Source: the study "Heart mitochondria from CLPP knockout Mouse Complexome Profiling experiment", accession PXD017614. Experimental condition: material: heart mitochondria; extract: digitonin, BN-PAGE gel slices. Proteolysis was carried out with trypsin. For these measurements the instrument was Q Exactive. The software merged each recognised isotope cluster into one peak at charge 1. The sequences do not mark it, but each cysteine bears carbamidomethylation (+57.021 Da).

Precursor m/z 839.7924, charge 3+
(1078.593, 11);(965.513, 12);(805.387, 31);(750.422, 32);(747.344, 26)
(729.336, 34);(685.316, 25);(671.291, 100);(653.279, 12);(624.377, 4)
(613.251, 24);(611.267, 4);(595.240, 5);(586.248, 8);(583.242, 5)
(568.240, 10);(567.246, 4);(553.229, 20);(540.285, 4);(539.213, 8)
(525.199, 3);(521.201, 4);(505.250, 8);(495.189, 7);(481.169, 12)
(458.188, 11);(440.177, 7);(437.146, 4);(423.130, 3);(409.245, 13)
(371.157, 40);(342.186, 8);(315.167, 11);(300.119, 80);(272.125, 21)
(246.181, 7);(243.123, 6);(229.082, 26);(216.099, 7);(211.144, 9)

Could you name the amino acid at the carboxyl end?
That is lysine (K).

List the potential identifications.
  (ac)-ADAASQVLLGSGLTILSQPLMYVK - 99%

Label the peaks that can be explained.
246.181: y2; 409.245: y3; 540.285: y4; 750.422: y6; 965.513: y8; 1078.593: y9; 229.082: b2; 300.119: b3; 371.157: b4; 458.188: b5; 586.248: b6; 685.316: b7; 440.177: b5-H2O; 568.240: b6-H2O; 272.125: a3; 211.144: PL internal; 216.099: SQ internal; 315.167: SQV internal; 342.186: PLM internal; 505.250: PLMY internal

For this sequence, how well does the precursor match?
The mass error is -0.3 ppm, as the calculated m/z is 839.7926.

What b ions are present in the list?
b2, b3, b4, b5, b6 and b7.